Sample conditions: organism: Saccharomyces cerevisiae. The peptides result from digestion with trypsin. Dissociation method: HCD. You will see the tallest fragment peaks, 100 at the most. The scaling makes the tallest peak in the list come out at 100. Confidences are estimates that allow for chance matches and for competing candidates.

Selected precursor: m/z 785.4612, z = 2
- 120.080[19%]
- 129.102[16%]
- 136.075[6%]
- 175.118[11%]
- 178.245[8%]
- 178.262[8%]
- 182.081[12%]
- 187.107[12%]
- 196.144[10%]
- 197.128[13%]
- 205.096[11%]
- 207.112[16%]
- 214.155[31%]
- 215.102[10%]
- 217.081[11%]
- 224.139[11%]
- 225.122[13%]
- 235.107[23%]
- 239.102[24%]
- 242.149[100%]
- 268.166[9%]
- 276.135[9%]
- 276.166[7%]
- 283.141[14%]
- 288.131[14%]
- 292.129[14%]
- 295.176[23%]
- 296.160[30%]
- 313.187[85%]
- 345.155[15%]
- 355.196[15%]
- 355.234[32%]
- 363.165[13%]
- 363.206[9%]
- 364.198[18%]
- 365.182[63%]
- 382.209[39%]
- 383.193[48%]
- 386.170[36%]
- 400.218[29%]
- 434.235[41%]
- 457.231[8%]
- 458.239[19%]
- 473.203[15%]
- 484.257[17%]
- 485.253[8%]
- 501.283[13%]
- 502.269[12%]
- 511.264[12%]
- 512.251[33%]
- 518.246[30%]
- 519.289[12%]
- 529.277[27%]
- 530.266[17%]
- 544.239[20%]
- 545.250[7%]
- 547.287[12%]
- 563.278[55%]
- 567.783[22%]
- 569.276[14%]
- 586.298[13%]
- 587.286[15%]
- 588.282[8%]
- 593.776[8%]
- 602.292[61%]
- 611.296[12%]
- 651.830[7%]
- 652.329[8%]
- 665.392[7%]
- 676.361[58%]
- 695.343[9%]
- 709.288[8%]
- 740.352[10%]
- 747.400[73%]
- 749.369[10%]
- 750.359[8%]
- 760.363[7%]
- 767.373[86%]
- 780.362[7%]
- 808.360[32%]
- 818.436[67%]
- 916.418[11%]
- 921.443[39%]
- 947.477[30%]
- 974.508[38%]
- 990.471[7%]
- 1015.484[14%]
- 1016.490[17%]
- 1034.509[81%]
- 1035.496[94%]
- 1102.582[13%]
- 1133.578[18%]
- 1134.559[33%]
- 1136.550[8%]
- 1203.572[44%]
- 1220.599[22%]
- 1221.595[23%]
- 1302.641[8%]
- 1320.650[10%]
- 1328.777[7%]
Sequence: LQLLKPFKPWDGK (0.90)
Mods: none
Calculated mass: 1568.9079 Da
Error: -0.0 ppm
Explained intensity: 15%
Bond coverage: 4 of 12
Observed mass: 1568.908 Da
Stretches of unproven order: L1-Q2, L4-K5, P6-K8, P9-K13
Annotated peaks: 120.080 -> Imm-F, 129.102 -> y1-H2O, 187.107 -> y2-NH3, 214.155 -> a2, 224.139 -> b2-H2O, 225.122 -> b2-NH3, 242.149 -> b2, 355.234 -> b3, 602.292 -> y5, 974.508 -> y8, 1328.777 -> y11